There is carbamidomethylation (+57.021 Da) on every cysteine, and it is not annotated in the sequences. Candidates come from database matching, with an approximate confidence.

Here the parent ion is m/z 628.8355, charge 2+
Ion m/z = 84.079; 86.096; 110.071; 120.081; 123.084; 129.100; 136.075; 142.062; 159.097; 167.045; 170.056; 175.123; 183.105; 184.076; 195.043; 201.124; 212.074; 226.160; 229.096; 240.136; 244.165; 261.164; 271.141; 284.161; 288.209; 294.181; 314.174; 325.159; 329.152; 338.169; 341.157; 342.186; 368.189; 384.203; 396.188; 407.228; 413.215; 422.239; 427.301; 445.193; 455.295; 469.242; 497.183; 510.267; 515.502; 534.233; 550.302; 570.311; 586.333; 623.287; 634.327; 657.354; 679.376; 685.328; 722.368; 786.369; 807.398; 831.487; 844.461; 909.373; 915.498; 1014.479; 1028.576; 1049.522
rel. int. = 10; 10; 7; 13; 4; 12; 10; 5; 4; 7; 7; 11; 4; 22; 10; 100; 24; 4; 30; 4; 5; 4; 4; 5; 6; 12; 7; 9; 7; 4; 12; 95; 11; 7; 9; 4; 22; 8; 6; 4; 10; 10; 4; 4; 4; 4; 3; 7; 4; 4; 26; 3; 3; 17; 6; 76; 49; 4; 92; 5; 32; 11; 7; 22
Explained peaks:
294.18	y(2)
422.24	y(3)
634.33	y(5)
844.46	y(7)
915.50	y(8)
1028.58	y(9)
229.10	b(2)
413.22	b(4)
510.27	b(5)
396.19	b(4)-NH3
469.24	internal PDQK
679.38	internal PLPDQK
86.10	L/I immonium
120.08	F immonium
Top hit: NNLAPLPDQKF
Estimated probability: 99%
Modifications: none
Molecular formula: C57H89N15O17
Matched intensity: 29%
Bonds covered: 7 of 10
Protein: Ankyrin repeat domain-containing protein 55 (ANKRD55, Q3KP44)
Protein positions: 565-575
Organism: Homo sapiens
Precursor neutral mass: 1255.656 Da
Stretches of unproven order: P7-D8, K10-F11

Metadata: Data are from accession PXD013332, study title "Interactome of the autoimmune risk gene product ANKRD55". Sample origin: Homo sapiens. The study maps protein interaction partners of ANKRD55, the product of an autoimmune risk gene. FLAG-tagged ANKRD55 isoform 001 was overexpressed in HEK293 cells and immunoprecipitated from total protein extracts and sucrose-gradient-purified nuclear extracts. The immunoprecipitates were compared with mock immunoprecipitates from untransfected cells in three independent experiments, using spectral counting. Proteolysis was carried out with trypsin. Peptides were fragmented with CID.